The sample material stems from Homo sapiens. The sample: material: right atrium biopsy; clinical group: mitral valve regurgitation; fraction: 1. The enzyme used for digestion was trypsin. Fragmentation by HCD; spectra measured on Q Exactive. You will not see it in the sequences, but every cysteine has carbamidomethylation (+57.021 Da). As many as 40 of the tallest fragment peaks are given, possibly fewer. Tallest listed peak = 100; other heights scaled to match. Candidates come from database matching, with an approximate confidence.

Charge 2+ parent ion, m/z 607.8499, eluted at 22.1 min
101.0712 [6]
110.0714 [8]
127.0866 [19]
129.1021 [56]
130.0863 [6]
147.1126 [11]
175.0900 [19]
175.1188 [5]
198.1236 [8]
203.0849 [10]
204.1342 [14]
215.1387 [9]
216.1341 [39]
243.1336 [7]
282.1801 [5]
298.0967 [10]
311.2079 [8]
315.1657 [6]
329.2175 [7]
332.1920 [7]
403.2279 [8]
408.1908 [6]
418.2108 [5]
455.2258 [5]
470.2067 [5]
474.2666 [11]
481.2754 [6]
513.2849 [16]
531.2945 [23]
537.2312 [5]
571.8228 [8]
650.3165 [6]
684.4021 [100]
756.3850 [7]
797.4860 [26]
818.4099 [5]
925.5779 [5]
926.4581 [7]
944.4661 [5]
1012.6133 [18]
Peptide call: AMSKLPLAAQGK
Assignment confidence: confident, 99%
Modified residues: none | Molecular formula: C53H95N15O15S | Calculated monoisotopic mass: 1213.6853 Da | Precursor mass error: -0.0 ppm | Backbone bonds with an ion: 9 of 11 | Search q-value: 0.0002 | Precursor neutral mass: 1213.685 Da | Residues the ladder does not order: A1-M2, P6-L7
Fragment ions: 101.0712 is Q immonium, 129.1021 is y1-H2O, 130.0863 is y1-NH3, 147.1126 is y1, 175.0900 is a2, 198.1236 is int. SK-H2O, 203.0849 is b2, 204.1342 is y2, 216.1341 is int. SK, 282.1801 is int. PLA, 311.2079 is int. SKL-H2O, 315.1657 is y3-NH3, 329.2175 is int. SKL, 332.1920 is y3, 403.2279 is y4, 418.2108 is b4, 474.2666 is y5, 481.2754 is int. PLAAQ, 513.2849 is b5-H2O, 531.2945 is b5, 684.4021 is y7, 797.4860 is y8, 925.5779 is y9, 1012.6133 is y10